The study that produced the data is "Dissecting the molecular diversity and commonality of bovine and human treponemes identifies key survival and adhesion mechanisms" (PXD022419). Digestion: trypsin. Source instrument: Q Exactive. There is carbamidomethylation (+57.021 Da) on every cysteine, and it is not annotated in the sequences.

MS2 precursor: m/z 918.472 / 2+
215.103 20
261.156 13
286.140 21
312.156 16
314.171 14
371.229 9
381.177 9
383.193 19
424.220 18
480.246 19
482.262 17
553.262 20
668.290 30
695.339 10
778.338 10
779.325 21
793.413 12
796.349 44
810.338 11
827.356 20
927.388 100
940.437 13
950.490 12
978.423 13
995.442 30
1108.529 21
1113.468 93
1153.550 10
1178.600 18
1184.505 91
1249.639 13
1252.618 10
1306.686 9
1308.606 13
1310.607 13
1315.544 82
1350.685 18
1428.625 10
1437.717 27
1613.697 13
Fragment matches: 1437.72 is y13; 286.14 is b3; 1350.69 is y12; 1178.60 is y10; 1249.64 is y11; 950.49 is y8
Proposed peptide: IGDISTADITMEEILSK
Estimated probability: 0.90
Other candidates: nothing close
Calculated monoisotopic mass: 1834.9234 Da | Explained intensity: 11% | Backbone bonds with an ion: 6 of 16 | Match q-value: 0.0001 | Order not shown by the fragments: I1-D3, D8-I9, T10-K17